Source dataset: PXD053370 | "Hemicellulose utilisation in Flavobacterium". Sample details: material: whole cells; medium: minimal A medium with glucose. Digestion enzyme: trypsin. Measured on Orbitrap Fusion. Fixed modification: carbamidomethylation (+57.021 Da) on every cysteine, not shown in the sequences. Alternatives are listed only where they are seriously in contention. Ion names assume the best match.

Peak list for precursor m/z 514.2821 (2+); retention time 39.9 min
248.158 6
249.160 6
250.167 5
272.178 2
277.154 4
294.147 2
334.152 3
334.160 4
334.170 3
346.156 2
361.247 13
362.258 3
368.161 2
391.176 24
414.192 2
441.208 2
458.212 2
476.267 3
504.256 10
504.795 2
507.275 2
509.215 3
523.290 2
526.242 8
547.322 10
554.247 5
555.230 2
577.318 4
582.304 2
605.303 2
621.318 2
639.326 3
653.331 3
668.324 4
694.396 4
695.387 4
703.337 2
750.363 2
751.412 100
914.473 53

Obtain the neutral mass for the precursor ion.
1026.550 Da. Working: subtract the proton mass 1.00728 from the m/z, then multiply by 2.

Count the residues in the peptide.
8 amino acid residues.

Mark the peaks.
[(248.16, "y2 +TK"), (361.25, "y3 +I"), (547.32, "y4 +W"), (694.40, "y5 +F"), (751.41, "y6 +G"), (914.47, "y7 +Y"), (277.15, "b2 +IY"), (334.17, "b3 +G"), (249.16, "a2"), (334.15, "internal-FW"), (368.16, "internal-YGF"), (391.18, "internal-GFW"), (504.26, "internal-GFWI")]

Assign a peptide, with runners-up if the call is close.
IYGFWITK
Match confidence: confident, 99%

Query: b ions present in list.
b2 and b3.

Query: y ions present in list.
y2, y3, y4, y5, y6 and y7.